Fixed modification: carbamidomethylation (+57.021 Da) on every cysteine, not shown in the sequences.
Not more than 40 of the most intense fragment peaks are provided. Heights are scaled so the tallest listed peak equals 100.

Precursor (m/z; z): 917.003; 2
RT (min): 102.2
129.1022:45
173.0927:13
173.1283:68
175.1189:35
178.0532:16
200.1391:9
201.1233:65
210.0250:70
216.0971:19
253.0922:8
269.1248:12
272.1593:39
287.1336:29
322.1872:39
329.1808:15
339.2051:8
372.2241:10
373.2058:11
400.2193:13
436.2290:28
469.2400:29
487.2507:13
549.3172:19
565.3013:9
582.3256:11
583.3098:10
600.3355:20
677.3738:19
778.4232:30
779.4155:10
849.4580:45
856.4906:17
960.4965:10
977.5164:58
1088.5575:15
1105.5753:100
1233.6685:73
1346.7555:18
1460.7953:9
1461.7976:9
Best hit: SIATNLKQQATQLNFR, probability 0.99
Modifications: none | Elemental formula: C79H133N25O25 | Calculated monoisotopic mass: 1831.9904 Da | Share of listed intensity explained: 83% | Source protein: Uncharacterized protein (LtaPh_3634700, A0A640KUV3) | Residues: 67-82 | Species: Leishmania tarentolae | Observed mass: 1831.991 Da
Interpreted peaks:
mz,ion
173.0927,int(AT)
173.1283,a2
175.1189,y1
201.1233,b2
216.0971,int(TN)
269.1248,int(ATN-H2O)
272.1593,b3
287.1336,int(ATN)
322.1872,y2
329.1808,int(TNL)
373.2058,b4
400.2193,int(IATN)
436.2290,y3
469.2400,b5-H2O
487.2507,b5
549.3172,y4
582.3256,b6-H2O
583.3098,b6-NH3
600.3355,b6
677.3738,y5
778.4232,y6
849.4580,y7
856.4906,b8
960.4965,y8-NH3
977.5164,y8
1088.5575,y9-NH3
1105.5753,y9
1233.6685,y10
1346.7555,y11
1460.7953,y12
1461.7976,y12 M+1

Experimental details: Species in the dataset: Leishmania tarentolae and Trypanosoma cruzi cruzi. Proteolysis was carried out with trypsin. Note that the data were acquired on Q Exactive with HCD fragmentation.